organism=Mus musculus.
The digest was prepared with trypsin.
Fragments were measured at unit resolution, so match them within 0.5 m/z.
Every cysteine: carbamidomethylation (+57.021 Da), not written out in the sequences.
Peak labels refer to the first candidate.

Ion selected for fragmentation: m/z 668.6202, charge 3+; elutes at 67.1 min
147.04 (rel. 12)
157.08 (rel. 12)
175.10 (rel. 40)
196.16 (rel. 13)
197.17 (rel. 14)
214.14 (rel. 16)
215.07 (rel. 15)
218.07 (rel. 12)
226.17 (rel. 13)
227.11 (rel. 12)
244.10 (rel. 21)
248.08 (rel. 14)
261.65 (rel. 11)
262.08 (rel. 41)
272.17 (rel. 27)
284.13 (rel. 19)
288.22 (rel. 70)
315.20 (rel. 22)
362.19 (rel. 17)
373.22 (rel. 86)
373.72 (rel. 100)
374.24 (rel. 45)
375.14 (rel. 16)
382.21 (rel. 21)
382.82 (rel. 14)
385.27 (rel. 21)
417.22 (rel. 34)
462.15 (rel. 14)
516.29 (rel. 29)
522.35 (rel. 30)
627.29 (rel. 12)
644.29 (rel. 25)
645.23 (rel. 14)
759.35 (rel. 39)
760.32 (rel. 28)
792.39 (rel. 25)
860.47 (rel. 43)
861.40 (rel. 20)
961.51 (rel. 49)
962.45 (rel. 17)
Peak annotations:
mz,ion
175.10,y1 +R
288.22,y2 +I
417.22,y3 +E
516.29,y4 +V
644.29,y5 +Q
759.35,y6 +D
860.47,y7 +T
961.51,y8 +T
262.08,b2 +TC
462.15,b4 +LS
522.35,b9 2+
157.08,y1-H2O
627.29,y5-NH3
244.10,b2-H2O
861.40,y7 13C
962.45,y8 13C
Rank 1: TCLSCSSSCTTDQVEIR (99%)
Calculated monoisotopic mass: 2002.8394 Da | Mass error: -0.3 ppm | Bonds covered: 10 of 16 | Source protein: Tumor necrosis factor receptor superfamily member 1B (Tnfrsf1b, P25119) | Order taken from the database: T1-C2, L3-S4, C5-C9